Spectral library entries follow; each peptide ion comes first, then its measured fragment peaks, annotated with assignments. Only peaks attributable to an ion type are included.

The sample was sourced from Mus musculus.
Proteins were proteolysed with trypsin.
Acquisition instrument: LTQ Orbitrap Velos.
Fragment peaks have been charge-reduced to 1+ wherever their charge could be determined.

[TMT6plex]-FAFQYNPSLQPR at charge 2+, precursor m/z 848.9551
(101.073 51) imm(Q)
(112.088 66) imm(R-NH3)
(136.077 114) imm(Y)
(175.122 53) y1
(230.173 638) cleaved tag
(255.148 197) y2-NH3
(272.175 167) y2
(278.118 62) internal-YN
(349.248 173) a1
(377.243 330) b1
(420.287 72) a2
(426.237 93) internal-PSLQ
(448.281 332) b2
(567.358 65) a3
(595.353 166) b3
(697.408 244) y6
(723.413 406) b4
(811.454 114) y7
(840.451 67) parent-NH3²⁺
(858.485 59) a5
(886.471 130) b5
(974.509 186) y8
(1000.523 311) b6
(1085.552 59) y9-NH3
(1102.572 100) y9
(1184.607 80) b8
(1249.654 151) y10
(1320.679 348) y11
(1696.923 1000) parent
P(correct): 99%

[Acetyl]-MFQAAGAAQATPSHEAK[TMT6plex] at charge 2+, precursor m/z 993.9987
(101.071 130) imm(Q)
(120.081 1000) imm(F)
(200.103 197) internal-QA
(271.141 133) internal-QAA
(276.134 952) internal-FQ
(321.126 245) b2
(328.163 68) internal-QAAG
(347.173 121) internal-FQA
(376.277 174) y1
(447.313 230) y2
(449.186 339) b3
(451.195 74) internal-PSHE
(520.223 591) b4
(576.356 237) y3
(591.265 152) b5
(648.288 79) b6
(713.418 192) y4
(800.444 106) y5
(897.501 904) y6
(998.550 191) y7
(1069.584 117) y8
(1268.693 78) y10
(1538.819 56) y14
P(correct): 99%

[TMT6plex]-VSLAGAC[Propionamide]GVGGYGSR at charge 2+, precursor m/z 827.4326
(136.077 62) imm(Y)
(158.093 28) y1-NH3
(175.121 76) y1
(230.172 362) cleaved tag
(301.246 182) a1
(302.149 54) y3-NH3
(329.241 143) b1
(416.273 180) b2
(501.367 44) a3
(529.360 91) b3
(596.288 38) y6
(600.396 98) b4
(657.426 57) b5
(728.455 54) b6
(926.427 29) y9
(959.519 70) b8
(1054.480 171) y11
(1125.534 158) y12
(1238.607 52) y13
(1325.641 314) y14
(1653.871 1000) parent
P(correct): 99%